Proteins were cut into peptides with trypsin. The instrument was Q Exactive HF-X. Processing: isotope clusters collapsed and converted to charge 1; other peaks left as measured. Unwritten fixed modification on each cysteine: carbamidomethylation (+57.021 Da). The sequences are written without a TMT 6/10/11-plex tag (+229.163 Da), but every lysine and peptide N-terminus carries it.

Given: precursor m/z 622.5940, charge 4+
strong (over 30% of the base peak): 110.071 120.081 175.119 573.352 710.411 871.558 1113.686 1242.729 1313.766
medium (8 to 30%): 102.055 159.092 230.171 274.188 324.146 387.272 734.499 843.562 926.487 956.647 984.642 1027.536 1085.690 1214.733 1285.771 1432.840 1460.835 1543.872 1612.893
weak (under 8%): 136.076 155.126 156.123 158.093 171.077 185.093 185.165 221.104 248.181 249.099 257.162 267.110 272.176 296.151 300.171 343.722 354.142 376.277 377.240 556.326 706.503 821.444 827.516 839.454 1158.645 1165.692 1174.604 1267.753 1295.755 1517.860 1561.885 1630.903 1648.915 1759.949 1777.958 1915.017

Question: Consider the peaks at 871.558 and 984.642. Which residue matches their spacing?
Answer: They sit 113.084 apart, and that matches leucine or isoleucine (L/I) (residue mass 113.084).

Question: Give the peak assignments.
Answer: 175.119 [y1], 274.188 [y2], 387.272 [y3], 573.352 [y4], 710.411 [y5], 839.454 [y6], 926.487 [y7], 1027.536 [y8], 1174.604 [y9], 377.240 [b1], 734.499 [b2], 871.558 [b3], 984.642 [b4], 1113.686 [b5], 1242.729 [b6], 1313.766 [b7], 1460.835 [b8], 1561.885 [b9], 1648.915 [b10], 1777.958 [b11], 1915.017 [b12], 158.093 [y1-NH3], 257.162 [y2-NH3], 556.326 [y4-NH3], 821.444 [y6-H2O], 1295.755 [b7-H2O], 1543.872 [b9-H2O], 1630.903 [b10-H2O], 1759.949 [b11-H2O], 706.503 [a2], 843.562 [a3], 956.647 [a4], 1085.690 [a5], 1214.733 [a6], 1285.771 [a7], 1432.840 [a8], 249.099 [internal EH-H2O], 267.110 [internal EH], 272.176 [internal WL-CO], 296.151 [internal HW-CO], 300.171 [internal WL], 324.146 [internal HW], 354.142 [internal SEH], 102.055 [imm(E)], 110.071 [imm(H)], 120.081 [imm(F)], 159.092 [imm(W)], 230.171 [tag ion]

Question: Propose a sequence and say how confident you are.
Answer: FKHLEEAFTSEHWLVR [0.99]